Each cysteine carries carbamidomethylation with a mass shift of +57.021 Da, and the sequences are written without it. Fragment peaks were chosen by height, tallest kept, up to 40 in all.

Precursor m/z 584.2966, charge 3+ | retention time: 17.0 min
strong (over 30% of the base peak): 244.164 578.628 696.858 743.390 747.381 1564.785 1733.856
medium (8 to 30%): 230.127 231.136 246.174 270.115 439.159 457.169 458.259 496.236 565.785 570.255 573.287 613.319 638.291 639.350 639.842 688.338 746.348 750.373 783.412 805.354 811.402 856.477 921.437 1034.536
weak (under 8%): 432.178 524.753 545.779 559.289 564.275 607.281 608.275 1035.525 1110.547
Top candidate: WATDIGNHLGEVVDPK
Certainty: 99%
Precursor mass error: -0.4 ppm
Matched intensity: 55%
Bonds covered: 8 of 15
Source protein: Periplasmic acid trehalase ATH1 (ATH1, P48016)
Residues the ladder does not order: T3-D4, I5-H8, G10-V12, P15-K16
Labelled peaks:
a2 230.127
y2 244.164
y4 458.259
b9-17^2+ 496.236
b10-17^2+ 524.753
y10-17^2+ 545.779
prec-17^3+ 578.628
y12^2+ 639.350
b13-17^2+ 688.338
b13^2+ 696.858
y7 743.390
y14^2+ 747.381
y8 856.477
y15 1564.785

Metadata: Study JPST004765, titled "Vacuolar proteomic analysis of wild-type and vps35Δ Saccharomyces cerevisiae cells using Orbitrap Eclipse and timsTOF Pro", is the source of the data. Species of origin: Saccharomyces cerevisiae. Vacuoles isolated from stationary-phase yeast cells; label-free LC-MS/MS acquired on Orbitrap Eclipse and timsTOF Pro for cross-validation. Digestion enzyme: trypsin.